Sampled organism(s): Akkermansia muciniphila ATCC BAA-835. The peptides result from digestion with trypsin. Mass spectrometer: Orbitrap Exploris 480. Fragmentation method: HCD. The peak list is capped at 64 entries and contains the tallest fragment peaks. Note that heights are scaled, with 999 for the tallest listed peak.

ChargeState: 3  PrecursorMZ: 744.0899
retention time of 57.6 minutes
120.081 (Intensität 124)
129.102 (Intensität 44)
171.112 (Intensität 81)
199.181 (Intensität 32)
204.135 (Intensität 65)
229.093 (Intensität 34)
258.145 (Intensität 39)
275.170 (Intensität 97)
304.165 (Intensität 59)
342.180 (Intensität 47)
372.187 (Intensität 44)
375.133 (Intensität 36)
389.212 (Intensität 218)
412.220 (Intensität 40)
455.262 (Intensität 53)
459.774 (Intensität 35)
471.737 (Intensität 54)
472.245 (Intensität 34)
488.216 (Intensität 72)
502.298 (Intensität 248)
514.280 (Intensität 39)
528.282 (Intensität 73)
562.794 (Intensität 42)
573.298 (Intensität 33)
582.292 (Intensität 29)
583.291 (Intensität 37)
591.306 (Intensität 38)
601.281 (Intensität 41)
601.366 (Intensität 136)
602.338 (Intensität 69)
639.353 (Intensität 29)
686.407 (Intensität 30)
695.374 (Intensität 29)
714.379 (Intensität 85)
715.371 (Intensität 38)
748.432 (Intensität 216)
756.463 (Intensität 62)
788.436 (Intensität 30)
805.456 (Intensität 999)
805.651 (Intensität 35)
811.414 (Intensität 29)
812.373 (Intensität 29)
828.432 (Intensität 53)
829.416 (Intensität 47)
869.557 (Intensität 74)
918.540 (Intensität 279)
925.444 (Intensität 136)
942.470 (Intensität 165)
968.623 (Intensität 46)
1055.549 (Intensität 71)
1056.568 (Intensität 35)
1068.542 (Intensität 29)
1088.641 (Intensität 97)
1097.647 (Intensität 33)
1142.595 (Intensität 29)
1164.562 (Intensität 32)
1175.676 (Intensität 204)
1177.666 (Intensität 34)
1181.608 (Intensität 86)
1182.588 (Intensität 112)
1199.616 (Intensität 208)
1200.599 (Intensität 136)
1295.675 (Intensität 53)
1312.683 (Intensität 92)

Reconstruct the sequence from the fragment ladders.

Converting the precursor at m/z 744.0899 (3+) to neutral mass gives 2229.248 Da.

y series, read from the C-terminus, beginning at water plus a proton (19.018):
y2 204.135: +185.117 = a gap consistent with G + K
y3 275.170: +71.035 = A
y4 389.212: +114.042 = N
y5 502.298: +113.086 = L/I
y6 601.366: +99.068 = V
y7 748.432: +147.066 = F
y8 805.456: +57.024 = G
y9 918.540: +113.084 = L/I
y11 1088.641: +170.101 = a gap consistent with A + V, or G + L/I
y12 1175.676: +87.035 = S
Delta mass, final y ion to intact peptide (MH+): 1054.58 = residues not identified by this step

Beginning at a proton (1.007), read the b ions from the N-terminus:
b2 171.112: +170.105 = a gap consistent with A + V, or G + L/I
b 488.216: +317.104 = a gap consistent with M + W
b 714.379: +226.163 = possibly L/I + L/I
b 828.432: +114.053 = N
b 942.470: +114.038 = N
b 1055.549: +113.079 = L/I
b 1142.595: +87.046 = S
b 1199.616: +57.021 = G
b 1312.683: +113.067 = L/I

So far the sequence reads <170.105><317.104><226.163>NNLSGLLGFVLNA<185.117>, with masses in place of the unread parts. I and L are not distinguished.

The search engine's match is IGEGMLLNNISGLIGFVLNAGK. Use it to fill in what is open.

170.105 Da is IG, whose residues add up to 170.106.
317.104 Da is EGM, whose residues add up to 317.105.
226.163 Da is LL, whose residues add up to 226.168.
185.117 Da is GK, whose residues add up to 185.116.
The peptide's calculated mass is 2229.219 Da.

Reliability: 0.90
What each peak is: y2 204.135; y3 275.170; y4 389.212; y5 502.298; y6 601.366; y7 748.432; y8 805.456; y9 918.540; y9(2+) 459.774; y11 1088.641; y12 1175.676; b2 171.112; b5 488.216; b7 714.379; b8 828.432; b9 942.470; b10 1055.549; b11 1142.595; b12 1199.616; b13 1312.683; y1-18 129.102; y3-17 258.145; y4-17 372.187; y8-17 788.436; b6-18 583.291; b8-17 811.414; b9-17 925.444; b12-18 1181.608; b12-17 1182.588; b13-17 1295.675; internal NN 229.093; internal GFV 304.165; internal LNN 342.180; internal GEGM 375.133; internal LLNN 455.262; Imm-F 120.081